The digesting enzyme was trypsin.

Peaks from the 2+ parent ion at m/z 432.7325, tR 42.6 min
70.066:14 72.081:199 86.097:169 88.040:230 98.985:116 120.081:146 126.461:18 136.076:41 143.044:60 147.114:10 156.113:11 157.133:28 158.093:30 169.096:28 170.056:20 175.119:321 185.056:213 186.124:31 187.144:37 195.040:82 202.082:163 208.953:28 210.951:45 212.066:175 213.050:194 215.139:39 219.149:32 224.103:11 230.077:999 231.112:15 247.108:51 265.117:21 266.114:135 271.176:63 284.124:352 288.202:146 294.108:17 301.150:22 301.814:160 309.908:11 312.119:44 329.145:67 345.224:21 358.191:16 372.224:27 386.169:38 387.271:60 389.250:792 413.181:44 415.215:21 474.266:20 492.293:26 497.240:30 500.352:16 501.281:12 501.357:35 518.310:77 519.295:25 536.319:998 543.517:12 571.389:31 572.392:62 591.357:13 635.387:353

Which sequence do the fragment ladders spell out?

Neutral precursor mass: 863.450 Da, from m/z 432.7325 at charge 2+.

y series from the C-terminal end, starting value H2O + H+ (19.018):
y1 175.119: +156.101 = R
y2 288.202: +113.083 = L/I
y3 389.250: +101.048 = T
y4 536.319: +147.069 = F
y5 635.387: +99.068 = V
Intact peptide (MH+) less the final y ion: 229.07 = possibly D + N

b series from the N-terminal end, starting value H+ (1.007):
b2 230.077: +229.070 = possibly D + N
b3 329.145: +99.068 = V

Putting the steps together: (229.070 Da)VFTLR. This is not a full sequence. L = Leu or Ile.

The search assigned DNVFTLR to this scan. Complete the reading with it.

229.070: DN, 229.070 by calculation
Peptide mass: 863.450 Da (calculated).

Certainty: 99%
Ion assignments: 175.119: y1; 288.202: y2; 389.250: y3; 536.319: y4; 635.387: y5; 230.077: b2; 329.145: b3; 158.093: y1-NH3; 271.176: y2-NH3; 372.224: y3-NH3; 518.310: y4-H2O; 519.295: y4-NH3; 212.066: b2-H2O; 213.050: b2-NH3; 312.119: b3-NH3; 88.040: a1; 202.082: a2; 301.150: a3; 187.144: int(TL-CO); 215.139: int(TL); 72.081: Imm-V; 86.097: Imm-L/I; 120.081: Imm-F